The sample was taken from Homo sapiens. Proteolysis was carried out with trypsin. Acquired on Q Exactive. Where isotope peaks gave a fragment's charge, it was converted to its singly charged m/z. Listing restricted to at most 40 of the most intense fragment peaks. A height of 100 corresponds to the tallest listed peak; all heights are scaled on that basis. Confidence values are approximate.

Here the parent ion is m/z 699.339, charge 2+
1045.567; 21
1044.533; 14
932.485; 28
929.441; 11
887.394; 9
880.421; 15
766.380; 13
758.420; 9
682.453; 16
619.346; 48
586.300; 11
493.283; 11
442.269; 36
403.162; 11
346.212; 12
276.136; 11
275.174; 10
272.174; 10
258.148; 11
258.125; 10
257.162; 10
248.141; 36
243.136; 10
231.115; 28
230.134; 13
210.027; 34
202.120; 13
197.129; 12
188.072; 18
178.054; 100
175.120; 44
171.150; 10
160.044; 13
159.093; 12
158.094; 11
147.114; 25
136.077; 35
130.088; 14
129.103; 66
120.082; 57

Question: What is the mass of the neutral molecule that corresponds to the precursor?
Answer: The m/z less the proton mass (1.00728), all multiplied by 2, is 1396.663 Da.

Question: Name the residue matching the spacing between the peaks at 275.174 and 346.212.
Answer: Gap: 71.038 | Match: alanine (A) | Residue mass: 71.037

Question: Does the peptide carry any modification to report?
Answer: Negative.

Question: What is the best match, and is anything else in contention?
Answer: QFIENGSEFAQK
ID confidence: 99%

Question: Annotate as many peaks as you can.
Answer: 120.082 [immonium F] | 129.103 [y1-18] | 130.088 [y1-17] | 147.114 [y1] | 248.141 [a2] | 257.162 [y2-18] | 258.125 [b2-18] | 258.148 [y2-17] | 275.174 [y2] | 276.136 [b2] | 346.212 [y3] | 493.283 [y4] | 766.380 [y7] | 880.421 [y8] | 887.394 [b8-18]